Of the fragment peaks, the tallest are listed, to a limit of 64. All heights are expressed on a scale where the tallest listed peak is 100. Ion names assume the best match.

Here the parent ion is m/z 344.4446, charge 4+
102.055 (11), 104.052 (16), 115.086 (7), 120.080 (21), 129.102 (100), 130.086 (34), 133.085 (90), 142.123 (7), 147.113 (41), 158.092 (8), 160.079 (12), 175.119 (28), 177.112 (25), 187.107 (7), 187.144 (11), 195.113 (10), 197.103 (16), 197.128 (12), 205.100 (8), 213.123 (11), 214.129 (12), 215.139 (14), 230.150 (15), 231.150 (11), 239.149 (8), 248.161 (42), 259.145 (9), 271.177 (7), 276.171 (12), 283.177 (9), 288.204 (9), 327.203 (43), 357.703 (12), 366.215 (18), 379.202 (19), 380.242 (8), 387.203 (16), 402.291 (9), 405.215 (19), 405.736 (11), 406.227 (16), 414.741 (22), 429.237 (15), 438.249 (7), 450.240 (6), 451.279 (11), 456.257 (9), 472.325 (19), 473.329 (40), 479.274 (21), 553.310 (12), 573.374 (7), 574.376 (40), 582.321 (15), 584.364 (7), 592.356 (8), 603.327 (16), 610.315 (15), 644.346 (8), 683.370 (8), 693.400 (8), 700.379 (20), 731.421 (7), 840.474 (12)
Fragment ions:
* 147.113 = y1 +K
* 248.161 = y2 +T
* 379.202 = y3 +M
* 450.240 = y4 +A
* 644.346 = y6 +PP
* 429.237 = y8^2+ +GR
* 276.171 = b2 +KF
* 405.215 = b3 +E
* 731.421 = b6 +LGR
* 366.215 = b6^2+
* 414.741 = b7^2+ +P
* 129.102 = y1-H2O
* 130.086 = y1-NH3
* 230.150 = y2-H2O
* 259.145 = b2-NH3
* 387.203 = b3-H2O
* 357.703 = b6-NH3^2+
* 405.736 = b7-H2O^2+
* 406.227 = b7-NH3^2+
* 456.257 = int. ELGR
* 102.055 = Imm-E
* 104.052 = Imm-M
* 120.080 = Imm-F
Likeliest peptide: KFELGRPPAMTK (very high)
Modified residues: none
Calculated mass: 1373.7489 Da
Error: +0.3 ppm
Protein: 40S ribosomal protein S8 (RPS8, A0A125YN52)

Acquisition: Biological source: Toxoplasma gondii ME49. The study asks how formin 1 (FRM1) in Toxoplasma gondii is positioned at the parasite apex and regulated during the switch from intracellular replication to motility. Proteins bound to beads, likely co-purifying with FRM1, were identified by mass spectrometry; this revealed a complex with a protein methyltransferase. Experimental condition: strain: ME49; extract: in-gel tryptic digest. Digestion of the proteins employed trypsin. The peptides were measured on Orbitrap Eclipse.